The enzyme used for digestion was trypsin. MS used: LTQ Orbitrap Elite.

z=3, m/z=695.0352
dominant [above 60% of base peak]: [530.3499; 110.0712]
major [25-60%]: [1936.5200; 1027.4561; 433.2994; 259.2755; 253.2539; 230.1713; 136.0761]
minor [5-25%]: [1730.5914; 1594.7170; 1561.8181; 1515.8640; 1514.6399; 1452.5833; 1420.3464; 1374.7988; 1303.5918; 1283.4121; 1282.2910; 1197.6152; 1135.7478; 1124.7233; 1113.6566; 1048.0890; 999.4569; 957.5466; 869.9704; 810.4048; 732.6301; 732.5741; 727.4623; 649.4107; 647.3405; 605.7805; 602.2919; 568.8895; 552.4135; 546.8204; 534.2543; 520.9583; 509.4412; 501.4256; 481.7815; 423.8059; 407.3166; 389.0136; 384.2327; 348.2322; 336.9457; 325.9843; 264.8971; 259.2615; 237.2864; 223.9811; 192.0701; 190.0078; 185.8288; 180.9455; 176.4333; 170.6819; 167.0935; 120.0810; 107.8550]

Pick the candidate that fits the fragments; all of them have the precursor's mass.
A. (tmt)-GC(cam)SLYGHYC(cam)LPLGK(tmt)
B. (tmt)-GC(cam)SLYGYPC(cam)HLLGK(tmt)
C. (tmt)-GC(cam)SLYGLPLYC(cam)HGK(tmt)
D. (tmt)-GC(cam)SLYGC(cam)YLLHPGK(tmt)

Answer: D, (tmt)-GC(cam)SLYGC(cam)YLLHPGK(tmt). In terms of matched b and y ions, the counts are 4 for A, 4 for B, 4 for C and 7 for D.

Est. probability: 0.99
Identified fragments: y2 at 433.2994 | y3 at 530.3499 | b3 at 534.2543 | b4 at 647.3405 | b5 at 810.4048 | b7 at 1027.4561 | b9 at 1303.5918 | a7 at 999.4569 | imm H at 110.0712 | imm Y at 136.0761 | intact tag at 230.1713